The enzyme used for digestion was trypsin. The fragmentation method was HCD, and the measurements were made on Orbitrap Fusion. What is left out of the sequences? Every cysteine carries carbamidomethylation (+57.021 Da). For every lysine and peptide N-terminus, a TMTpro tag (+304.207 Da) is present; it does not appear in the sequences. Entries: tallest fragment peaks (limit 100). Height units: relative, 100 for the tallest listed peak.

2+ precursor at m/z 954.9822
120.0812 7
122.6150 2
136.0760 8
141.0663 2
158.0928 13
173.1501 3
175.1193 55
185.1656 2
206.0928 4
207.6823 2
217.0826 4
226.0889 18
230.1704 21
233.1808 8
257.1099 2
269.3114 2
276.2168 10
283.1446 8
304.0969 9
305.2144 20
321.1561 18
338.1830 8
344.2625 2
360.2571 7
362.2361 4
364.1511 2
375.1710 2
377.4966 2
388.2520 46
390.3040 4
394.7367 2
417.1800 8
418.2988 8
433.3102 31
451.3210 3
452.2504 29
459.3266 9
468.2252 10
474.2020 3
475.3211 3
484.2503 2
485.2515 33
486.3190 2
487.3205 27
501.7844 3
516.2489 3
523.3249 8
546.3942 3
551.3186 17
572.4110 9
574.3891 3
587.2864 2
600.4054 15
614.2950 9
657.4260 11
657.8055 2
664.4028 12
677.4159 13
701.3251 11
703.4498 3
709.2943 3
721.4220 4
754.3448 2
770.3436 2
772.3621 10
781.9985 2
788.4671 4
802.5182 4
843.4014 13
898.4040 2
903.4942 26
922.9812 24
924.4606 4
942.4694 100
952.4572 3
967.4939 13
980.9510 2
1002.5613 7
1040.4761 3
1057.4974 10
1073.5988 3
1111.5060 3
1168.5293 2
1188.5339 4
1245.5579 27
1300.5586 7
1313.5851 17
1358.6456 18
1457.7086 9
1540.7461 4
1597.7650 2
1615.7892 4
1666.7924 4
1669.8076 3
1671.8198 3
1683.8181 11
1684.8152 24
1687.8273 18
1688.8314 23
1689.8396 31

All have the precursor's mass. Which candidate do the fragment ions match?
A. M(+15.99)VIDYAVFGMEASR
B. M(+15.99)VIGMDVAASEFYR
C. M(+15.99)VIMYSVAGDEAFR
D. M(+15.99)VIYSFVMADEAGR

B, namely M(+15.99)VIGMDVAASEFYR.

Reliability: 0.99
Peak labels: 175.1193 y1, 338.1830 y2, 485.2515 y3, 614.2950 y4, 701.3251 y5, 772.3621 y6, 843.4014 y7, 942.4694 y8, 1057.4974 y9, 1188.5339 y10, 1245.5579 y11, 1358.6456 y12, 1457.7086 y13, 452.2504 b1, 551.3186 b2, 664.4028 b3, 721.4220 b4, 967.4939 b6, 158.0928 y1-17, 321.1561 y2-17, 468.2252 y3-17, 924.4606 y8-18, 1040.4761 y9-17, 487.3205 b2-64, 600.4054 b3-64, 657.4260 b4-64, 788.4671 b5-64, 903.4942 b6-64, 1002.5613 b7-64, 1073.5988 b8-64, 523.3249 a2, 922.9812 parent-64(2+), 217.0826 internal SE, 304.0969 internal GMD, 364.1511 internal SEF, 417.1800 internal IGMD, 120.0812 Imm-F, 136.0760 Imm-Y, 305.2144 tag ion